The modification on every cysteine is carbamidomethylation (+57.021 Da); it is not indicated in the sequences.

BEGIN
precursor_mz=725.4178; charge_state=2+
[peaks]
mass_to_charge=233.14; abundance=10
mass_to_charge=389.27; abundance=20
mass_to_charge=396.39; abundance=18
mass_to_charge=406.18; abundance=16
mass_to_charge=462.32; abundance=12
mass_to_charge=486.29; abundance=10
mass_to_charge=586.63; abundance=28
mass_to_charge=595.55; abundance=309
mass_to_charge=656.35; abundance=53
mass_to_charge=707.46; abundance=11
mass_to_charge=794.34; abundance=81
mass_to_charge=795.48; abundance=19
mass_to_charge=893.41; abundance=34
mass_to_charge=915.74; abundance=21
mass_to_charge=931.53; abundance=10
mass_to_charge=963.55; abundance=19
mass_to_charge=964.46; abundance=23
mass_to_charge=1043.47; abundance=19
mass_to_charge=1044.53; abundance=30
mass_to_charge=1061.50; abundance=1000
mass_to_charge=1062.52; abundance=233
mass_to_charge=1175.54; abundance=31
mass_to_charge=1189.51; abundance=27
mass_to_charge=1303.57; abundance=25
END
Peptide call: FLKPAVAGFLMQK
Match probability: 0.99
Modified residues: none
Formula: C70H112N16O15S
Monoisotopic mass: 1448.8214 Da
Mass error: -0.2 ppm
Matched intensity: 91%
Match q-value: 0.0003
From protein: Phosphoglycerate kinase (Os02g0169300, B9EZR6)
Residues: 166-178
Species: Oryza sativa
Neutral mass: 1448.821 Da
Identified fragments:
a2 233.14
y3 406.18
b4 486.29
y11++ 595.55
b6 656.35
y7 794.34
y7 13C 795.48
y8 893.41
b9 931.53
y9 964.46
y10 1061.50
y10 13C 1062.52
b11 1175.54
y11 1189.51
b12 1303.57

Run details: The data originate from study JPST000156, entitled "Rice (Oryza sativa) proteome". Derived from Oryza sativa. Recorded for this sample: material: undifferentiated cultured cells; extract: tryptic digest. Proteins were cut into peptides with trypsin. Mass spectrometer: LTQ Orbitrap. Fragments were measured at unit resolution, so match them within 0.5 m/z.